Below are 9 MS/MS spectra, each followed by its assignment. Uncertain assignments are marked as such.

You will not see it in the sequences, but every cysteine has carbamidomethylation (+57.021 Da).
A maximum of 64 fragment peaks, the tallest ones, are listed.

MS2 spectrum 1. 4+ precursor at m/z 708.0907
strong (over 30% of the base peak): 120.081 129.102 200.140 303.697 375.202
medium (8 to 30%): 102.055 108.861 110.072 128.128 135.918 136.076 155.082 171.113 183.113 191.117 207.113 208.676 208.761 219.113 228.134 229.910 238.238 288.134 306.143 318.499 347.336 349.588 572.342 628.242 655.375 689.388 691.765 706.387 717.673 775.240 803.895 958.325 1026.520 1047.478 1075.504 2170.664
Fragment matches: -
Putative peptide: no reliable match

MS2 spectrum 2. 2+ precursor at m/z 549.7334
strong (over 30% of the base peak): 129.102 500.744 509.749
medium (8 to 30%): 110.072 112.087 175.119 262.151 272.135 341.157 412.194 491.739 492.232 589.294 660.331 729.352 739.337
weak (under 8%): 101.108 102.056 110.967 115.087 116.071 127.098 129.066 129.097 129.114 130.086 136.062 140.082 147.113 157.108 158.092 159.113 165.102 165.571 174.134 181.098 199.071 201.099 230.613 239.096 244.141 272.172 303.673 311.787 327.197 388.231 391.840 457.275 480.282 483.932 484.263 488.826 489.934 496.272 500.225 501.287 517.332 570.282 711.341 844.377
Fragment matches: -
Putative peptide: no confident match

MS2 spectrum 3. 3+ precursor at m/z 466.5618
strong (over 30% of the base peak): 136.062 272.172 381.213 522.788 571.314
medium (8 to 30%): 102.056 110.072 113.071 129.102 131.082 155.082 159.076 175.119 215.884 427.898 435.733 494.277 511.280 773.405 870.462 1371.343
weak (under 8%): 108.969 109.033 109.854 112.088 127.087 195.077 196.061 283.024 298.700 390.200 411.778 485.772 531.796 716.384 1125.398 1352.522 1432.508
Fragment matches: -
Putative peptide: no reliable match

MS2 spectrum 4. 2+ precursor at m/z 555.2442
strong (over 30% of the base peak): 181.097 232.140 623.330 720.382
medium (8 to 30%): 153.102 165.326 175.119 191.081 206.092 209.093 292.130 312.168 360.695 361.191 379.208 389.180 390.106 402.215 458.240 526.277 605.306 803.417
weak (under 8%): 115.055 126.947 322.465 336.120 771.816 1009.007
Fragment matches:
* 175.119 = y1
* 181.097 = b2-H3PO4
* 379.208 = b4-H3PO4
* 526.277 = b5-H3PO4
Putative peptide: PT(+79.97)PTFHSSR, probability 65%; or PTPT(+79.97)FHSSR, probability 20%; or PTPTFHS(+79.97)SR, probability 5%; or PTPTFHSS(+79.97)R, probability 5%
The fragments leave the site open.

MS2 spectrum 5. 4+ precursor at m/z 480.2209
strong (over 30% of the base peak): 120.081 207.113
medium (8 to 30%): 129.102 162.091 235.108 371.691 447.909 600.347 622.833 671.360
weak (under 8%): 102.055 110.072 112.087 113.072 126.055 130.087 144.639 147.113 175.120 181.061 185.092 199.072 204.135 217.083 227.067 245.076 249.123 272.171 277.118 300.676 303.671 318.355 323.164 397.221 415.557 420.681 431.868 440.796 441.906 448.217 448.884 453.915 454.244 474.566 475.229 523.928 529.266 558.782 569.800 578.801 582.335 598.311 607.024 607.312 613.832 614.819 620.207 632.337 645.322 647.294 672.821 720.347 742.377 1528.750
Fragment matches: -
Putative peptide: no confident match

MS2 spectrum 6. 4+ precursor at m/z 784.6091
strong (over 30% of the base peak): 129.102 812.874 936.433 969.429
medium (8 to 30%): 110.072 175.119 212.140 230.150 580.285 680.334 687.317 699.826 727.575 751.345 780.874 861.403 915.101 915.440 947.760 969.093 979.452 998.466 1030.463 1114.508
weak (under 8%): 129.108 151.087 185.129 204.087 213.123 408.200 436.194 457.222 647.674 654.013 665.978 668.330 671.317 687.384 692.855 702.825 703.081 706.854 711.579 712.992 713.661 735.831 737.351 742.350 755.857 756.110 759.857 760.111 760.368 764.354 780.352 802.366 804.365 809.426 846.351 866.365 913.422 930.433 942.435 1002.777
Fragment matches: -
Putative peptide: none found

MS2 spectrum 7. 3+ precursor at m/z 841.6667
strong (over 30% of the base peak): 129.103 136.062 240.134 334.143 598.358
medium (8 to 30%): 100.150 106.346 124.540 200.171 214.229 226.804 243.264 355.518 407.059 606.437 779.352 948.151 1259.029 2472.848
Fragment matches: -
Putative peptide: no confident match

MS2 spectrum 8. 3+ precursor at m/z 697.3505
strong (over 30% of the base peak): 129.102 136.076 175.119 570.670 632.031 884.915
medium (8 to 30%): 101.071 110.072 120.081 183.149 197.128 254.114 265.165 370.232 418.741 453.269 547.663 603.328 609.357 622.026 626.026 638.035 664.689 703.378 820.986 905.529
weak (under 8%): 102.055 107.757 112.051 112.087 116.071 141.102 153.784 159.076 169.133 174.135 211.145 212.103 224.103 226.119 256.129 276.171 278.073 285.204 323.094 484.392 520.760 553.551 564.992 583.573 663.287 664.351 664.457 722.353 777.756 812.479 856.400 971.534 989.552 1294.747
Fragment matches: -
Putative peptide: unidentified

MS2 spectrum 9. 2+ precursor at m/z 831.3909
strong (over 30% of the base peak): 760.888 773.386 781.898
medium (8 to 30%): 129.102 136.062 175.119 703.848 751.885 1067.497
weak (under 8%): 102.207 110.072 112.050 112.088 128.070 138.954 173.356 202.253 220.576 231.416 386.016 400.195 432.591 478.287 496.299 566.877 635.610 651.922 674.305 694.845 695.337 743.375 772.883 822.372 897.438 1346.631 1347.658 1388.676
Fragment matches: -
Putative peptide: none found

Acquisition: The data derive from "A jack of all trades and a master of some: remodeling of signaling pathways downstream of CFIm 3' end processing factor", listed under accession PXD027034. The biological material was derived from Homo sapiens. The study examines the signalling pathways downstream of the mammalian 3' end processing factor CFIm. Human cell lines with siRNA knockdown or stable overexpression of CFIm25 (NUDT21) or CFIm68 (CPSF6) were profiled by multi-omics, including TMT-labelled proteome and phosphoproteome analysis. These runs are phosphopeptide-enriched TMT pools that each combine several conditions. Tandem mass spectra were obtained on Q Exactive HF.